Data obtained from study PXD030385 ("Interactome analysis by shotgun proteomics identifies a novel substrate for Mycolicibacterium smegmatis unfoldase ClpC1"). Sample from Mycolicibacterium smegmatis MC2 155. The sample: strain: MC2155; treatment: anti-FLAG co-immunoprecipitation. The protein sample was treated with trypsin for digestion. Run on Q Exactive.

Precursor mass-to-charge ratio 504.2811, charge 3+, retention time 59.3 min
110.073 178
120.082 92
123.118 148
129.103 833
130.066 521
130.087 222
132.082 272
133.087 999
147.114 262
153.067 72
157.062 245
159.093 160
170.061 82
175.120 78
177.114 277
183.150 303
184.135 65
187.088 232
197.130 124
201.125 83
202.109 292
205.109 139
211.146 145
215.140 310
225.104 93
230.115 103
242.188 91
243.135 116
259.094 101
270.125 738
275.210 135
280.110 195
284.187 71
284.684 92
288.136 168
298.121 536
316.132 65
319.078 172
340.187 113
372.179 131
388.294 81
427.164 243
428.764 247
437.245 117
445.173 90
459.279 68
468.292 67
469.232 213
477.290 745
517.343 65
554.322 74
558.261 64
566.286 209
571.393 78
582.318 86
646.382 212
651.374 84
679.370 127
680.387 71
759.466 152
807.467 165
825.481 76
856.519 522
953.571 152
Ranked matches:
1. EWELPPIEELKK, probability 0.99
PTMs: none
Molecular formula: C71H111N15O21
Theoretical neutral mass: 1509.8079 Da
Mass error: +9.0 ppm
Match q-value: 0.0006
Protein match: Geranylgeranyl reductase (MSMEI_0998, I7G7T9)
Order taken from the database: E1-W2
Fragment annotation: {"y1-18": 129.103, "y8^2": 477.290, "b2-18": 298.121, "y7": 856.519, "y1": 147.114, "y7^2": 428.764, "b3-18": 427.164, "y1-17": 130.087, "int. PIEE": 469.232, "y5": 646.382, "int. PPIEE": 566.286, "a2": 288.136, "immonium W": 159.093, "y6": 759.466, "y8": 953.571, "y2": 275.210, "int. IEE": 372.179, "int. PPIEEL": 679.370, "int. ELPP": 437.245, "int. ELP": 340.187, "b3": 445.173, "int. PIEEL": 582.318, "y3": 388.294, "b2": 316.132, "y4": 517.343, "b4": 558.261}